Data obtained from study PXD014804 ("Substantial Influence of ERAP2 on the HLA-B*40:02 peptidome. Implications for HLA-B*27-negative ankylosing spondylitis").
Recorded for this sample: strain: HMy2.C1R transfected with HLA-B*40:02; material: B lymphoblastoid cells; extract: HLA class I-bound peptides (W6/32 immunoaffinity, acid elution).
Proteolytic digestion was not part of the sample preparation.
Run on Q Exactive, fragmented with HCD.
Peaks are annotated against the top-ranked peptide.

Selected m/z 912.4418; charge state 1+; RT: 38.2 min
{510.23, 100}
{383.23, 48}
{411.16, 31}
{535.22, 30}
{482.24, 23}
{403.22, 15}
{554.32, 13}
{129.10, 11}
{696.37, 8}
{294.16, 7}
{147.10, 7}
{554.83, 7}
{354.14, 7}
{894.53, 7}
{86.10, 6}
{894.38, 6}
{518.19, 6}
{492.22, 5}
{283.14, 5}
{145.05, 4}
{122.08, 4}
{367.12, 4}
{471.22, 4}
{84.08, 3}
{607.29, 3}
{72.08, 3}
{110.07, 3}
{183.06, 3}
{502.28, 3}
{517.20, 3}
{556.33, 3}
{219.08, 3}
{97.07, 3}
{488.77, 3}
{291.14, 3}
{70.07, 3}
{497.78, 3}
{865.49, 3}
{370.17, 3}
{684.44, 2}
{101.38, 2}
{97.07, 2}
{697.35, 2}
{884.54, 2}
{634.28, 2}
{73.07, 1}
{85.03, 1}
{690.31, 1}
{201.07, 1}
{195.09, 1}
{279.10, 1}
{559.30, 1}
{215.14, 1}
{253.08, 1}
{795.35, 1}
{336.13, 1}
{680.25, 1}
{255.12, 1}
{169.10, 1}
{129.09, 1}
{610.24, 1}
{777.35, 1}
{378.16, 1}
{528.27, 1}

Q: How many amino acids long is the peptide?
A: 9 amino acid residues.

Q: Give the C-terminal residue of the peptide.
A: Residue: valine (V).

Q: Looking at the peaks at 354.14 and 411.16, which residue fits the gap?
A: The spacing comes out at 57.02. That corresponds to glycine (G), residue mass 57.02.

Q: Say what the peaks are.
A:
403.22 → y4
559.30 → y6 +GV
696.37 → y7 +H
354.14 → b3 +SEH
411.16 → b4 +G
510.23 → b5 +V
492.22 → b5-H2O
690.31 → b7-H2O
777.35 → b8-H2O
482.24 → a5
195.09 → int. HG
294.16 → int. HGV
70.07 → immonium P
72.08 → immonium V
110.07 → immonium H

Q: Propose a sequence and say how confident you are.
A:
* SEHGVPTSV: 99%

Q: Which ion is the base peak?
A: Ion: b5. m/z: 510.23. Corresponds to the first 5 residues (SEHGV), charge 1+.